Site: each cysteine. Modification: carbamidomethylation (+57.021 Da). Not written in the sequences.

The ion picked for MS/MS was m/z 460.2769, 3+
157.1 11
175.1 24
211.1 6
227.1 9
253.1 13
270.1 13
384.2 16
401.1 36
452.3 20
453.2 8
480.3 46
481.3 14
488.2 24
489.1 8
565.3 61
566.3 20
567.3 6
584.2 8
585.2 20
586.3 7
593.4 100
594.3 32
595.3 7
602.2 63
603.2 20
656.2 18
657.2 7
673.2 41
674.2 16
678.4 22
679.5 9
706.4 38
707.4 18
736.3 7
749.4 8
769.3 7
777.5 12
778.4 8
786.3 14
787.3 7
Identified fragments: 175.1 y1 +R, 401.1 y3 +PE, 488.2 y4 +S, 602.2 y5 +N, 673.2 y6 +A, 786.3 y7 +L, 270.1 b2 +LR, 480.3 b4 +PL, 593.4 b5 +I, 706.4 b6 +L, 777.5 b7 +A, 157.1 y1-H2O, 384.2 y3-NH3, 584.2 y5-H2O, 585.2 y5-NH3, 656.2 y6-NH3, 769.3 y7-NH3, 253.1 b2-NH3, 452.3 a4, 565.3 a5, 481.3 b4 13C, 489.1 y4 13C, 586.3 y5-NH3 13C, 594.3 b5 13C, 603.2 y5 13C, 657.2 y6-NH3 13C, 674.2 y6 13C, 707.4 b6 13C, 787.3 y7 13C
Shortlist:
1) LRPLILANSPER 99%
Mods: none
Share of listed intensity explained: 87%
Protein match: DUF3086 domain-containing protein (Tery_3051, Q10ZX5)
Observed mass: 1377.809 Da

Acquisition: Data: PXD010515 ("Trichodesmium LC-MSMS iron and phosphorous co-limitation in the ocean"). This sample is of Trichodesmium erythraeum IMS101 origin. Proteolysis: trypsin. Analysis was carried out on Orbitrap Fusion. The fragment scans are low resolution (about ±0.5 m/z).